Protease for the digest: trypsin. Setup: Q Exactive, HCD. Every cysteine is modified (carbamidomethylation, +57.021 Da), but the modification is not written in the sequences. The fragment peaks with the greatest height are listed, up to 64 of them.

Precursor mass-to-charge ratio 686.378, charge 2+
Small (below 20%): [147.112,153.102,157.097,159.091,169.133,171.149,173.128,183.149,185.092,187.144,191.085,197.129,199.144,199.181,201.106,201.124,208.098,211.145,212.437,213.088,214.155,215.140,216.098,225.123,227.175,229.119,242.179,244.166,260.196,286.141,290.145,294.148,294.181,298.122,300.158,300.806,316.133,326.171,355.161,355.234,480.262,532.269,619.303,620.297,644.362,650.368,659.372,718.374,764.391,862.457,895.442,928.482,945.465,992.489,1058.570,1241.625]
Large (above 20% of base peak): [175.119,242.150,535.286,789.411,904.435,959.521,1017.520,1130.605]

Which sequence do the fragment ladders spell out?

Precursor m/z 686.378 at 2+ works out to 1370.741 Da neutral mass.

y series (read from the C-terminus; start 19.018, water plus a proton):
y1 175.119: +156.101 = R
y2 290.145: +115.026 = D
y4 532.269: +242.124 = a gap consistent with E + L/I, or K + N
y5 619.303: +87.034 = S
y6 718.374: +99.071 = V
y7 789.411: +71.037 = A
y8 904.435: +115.024 = D
y9 1017.520: +113.085 = L/I
y10 1130.605: +113.085 = L/I
MH+ minus the last y ion: 241.14 = a gap consistent with L/I + Q

From a start of one proton (1.007), the b ions read from the N-terminal end:
b2 242.150: +241.143 = a gap consistent with L/I + Q
b3 355.234: +113.084 = L/I

So far the sequence reads [gap 241.143]LLDAVS[gap 242.124]DR, with masses in place of the unread parts. Leu and Ile weigh the same, so both are written L.

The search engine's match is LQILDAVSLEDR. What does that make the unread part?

241.143 Da is LQ, whose residues add up to 241.143.
242.124 Da is LE, whose residues add up to 242.127.
The peptide's calculated mass is 1370.741 Da.

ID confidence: very high
Peak assignments: internal SL-CO at 173.128; y1+ at 175.119; internal IL-CO at 199.181; internal SL at 201.124; a2+ at 214.155; b2-NH3+ at 225.123; internal IL at 227.175; internal LD at 229.119; b2+ at 242.150; internal DAV at 286.141; y2+ at 290.145; internal LDA at 300.158; b3+ at 355.234; y4+ at 532.269; y5+ at 619.303; y6+ at 718.374; y7+ at 789.411; y8+ at 904.435; y9+ at 1017.520; y10+ at 1130.605; y11-NH3+ at 1241.625